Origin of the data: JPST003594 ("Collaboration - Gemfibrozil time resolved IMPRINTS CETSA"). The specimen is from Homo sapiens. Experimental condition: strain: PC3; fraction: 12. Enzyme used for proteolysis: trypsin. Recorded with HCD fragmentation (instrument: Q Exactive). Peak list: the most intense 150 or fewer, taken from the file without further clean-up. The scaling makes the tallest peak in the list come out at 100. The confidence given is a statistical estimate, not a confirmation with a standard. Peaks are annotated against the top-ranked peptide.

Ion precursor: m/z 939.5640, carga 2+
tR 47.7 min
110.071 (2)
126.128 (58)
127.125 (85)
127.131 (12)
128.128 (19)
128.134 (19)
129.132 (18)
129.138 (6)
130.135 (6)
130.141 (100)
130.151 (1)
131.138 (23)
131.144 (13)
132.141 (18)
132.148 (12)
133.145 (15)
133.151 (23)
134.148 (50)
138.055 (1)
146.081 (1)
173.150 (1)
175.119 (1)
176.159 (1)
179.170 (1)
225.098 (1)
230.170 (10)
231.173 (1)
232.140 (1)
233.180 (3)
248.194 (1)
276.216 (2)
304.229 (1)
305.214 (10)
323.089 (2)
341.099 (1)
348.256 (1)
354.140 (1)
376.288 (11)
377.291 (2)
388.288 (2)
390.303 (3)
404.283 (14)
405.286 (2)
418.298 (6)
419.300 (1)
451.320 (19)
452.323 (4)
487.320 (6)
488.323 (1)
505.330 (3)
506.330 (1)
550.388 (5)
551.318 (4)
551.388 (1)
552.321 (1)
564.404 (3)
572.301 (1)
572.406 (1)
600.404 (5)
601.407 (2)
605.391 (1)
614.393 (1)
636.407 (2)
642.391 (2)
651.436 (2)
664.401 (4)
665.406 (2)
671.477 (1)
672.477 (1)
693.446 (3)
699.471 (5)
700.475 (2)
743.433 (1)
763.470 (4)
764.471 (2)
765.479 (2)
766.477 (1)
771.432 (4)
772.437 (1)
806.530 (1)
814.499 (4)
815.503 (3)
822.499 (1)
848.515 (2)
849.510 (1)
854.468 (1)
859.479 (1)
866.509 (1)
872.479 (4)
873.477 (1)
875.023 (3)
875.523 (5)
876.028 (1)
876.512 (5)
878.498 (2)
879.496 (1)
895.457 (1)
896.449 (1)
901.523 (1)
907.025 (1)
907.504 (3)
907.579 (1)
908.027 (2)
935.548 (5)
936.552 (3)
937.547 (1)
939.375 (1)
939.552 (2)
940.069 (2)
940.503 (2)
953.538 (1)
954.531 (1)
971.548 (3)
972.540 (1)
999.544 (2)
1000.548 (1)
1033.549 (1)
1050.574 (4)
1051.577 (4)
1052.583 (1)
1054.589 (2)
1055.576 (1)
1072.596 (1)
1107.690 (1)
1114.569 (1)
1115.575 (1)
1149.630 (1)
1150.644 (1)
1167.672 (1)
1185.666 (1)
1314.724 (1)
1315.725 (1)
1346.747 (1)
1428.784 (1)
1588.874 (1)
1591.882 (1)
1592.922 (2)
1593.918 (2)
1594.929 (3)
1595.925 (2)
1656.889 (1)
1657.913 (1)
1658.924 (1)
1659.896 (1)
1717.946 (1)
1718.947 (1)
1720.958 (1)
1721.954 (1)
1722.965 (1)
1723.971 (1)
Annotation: y1+ +K(tmtpro) = 451.32 | y2+ +L = 564.40 | y3+ +E = 693.45 | y4+ +I = 806.53 | y5+ +T = 907.58 | y7+ +TV = 1107.69 | b1+ +(tmtpro)-L = 418.30 | b2+ +S = 505.33 | b3+ +H = 642.39 | b4+ +E = 771.43 | b5+ +T = 872.48 | b6+ +V = 971.55 | b7+ +T = 1072.60 | b9+ +IE = 1314.72 | b2-H2O+ = 487.32 | b5-H2O+ = 854.47 | b6-H2O+ = 953.54 | b7-H2O+ = 1054.59 | b8-H2O+ = 1167.67 | a1+ = 390.30 | a3+ = 614.39 | a4+ = 743.43 | int(SHE) = 354.14 | H immonium = 110.07 | tag ion = 305.21 | reporter = 126.13 | reporter = 127.13 | reporter = 127.13 | reporter = 128.13 | reporter = 128.13 | reporter = 129.13 | reporter = 129.14 | reporter = 130.14 | reporter = 130.14 | reporter = 131.14 | reporter = 131.14 | reporter = 132.14 | reporter = 132.15 | reporter = 133.15 | reporter = 133.15 | reporter = 134.15 | b1+ isotope = 419.30 | y1+ isotope = 452.32 | b2-H2O+ isotope = 488.32 | b2+ isotope = 506.33 | b4+ isotope = 772.44 | b5+ isotope = 873.48 | b9+ isotope = 1315.73
Best hit: (tmtpro)-LSHETVTIELK(tmtpro) [99%]
Modified residues: a TMTpro tag on the N-terminus and a TMTpro tag on K11 | Molecular formula: C72[13C]14H146N16[15N]4O25 | Monoisotopic mass: 1877.1119 Da | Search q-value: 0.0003 | Source protein: Small nuclear ribonucleoprotein Sm D1 (SNRPD1, P62314) | Taxon: Homo sapiens | Order taken from the database: none